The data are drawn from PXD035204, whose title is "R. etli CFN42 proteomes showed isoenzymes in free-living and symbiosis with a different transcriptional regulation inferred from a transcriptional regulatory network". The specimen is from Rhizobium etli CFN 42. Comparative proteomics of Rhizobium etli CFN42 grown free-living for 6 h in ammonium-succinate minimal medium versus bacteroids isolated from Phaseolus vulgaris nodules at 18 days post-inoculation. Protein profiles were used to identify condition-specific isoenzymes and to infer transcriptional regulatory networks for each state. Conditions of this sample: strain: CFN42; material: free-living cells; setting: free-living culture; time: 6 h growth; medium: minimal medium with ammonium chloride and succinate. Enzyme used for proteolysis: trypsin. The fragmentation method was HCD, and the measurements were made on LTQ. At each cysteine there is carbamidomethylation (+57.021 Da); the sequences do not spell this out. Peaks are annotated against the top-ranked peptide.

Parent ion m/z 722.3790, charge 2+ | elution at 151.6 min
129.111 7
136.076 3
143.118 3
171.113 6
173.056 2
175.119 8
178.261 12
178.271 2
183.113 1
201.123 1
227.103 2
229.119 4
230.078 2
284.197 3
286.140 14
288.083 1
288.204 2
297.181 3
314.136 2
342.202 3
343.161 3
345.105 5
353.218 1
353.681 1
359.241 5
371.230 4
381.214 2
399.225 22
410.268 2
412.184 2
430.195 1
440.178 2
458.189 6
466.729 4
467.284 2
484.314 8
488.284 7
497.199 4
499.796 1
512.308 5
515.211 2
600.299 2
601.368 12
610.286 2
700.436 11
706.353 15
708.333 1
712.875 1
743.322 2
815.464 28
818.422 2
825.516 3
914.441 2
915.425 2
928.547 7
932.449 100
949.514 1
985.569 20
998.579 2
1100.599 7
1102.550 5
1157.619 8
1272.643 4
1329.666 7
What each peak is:
internal LG-28	143.118
internal LG	171.113
y1	175.119
a2	201.123
internal PE	227.103
b2	229.119
internal LGI	284.197
internal DLG	286.140
internal EPS	314.136
b3	342.202
y6^2	353.681
a4	371.230
b4-18	381.214
b4	399.225
y8^2	466.729
a5	484.314
b5	512.308
y6	706.353
y8-18	914.441
y8-17	915.425
y8	932.449
y10	1102.550
Top candidate: LDLGIPEPSAFER
How sure: 0.99
Molecular formula: C65H102N16O21 | Calculated mass: 1442.7405 Da | Mass error: +2.0 ppm | Backbone bonds with an ion: 6 of 12 | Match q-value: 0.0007 | Source protein: Probable chloranphenicol phosphotransferase protein (RHE_CH00958, Q2KBL7) | Position in protein: 196-208 | Precursor neutral mass: 1442.743 Da | Stretches of unproven order: L1-D2, P6-E7, P8-E12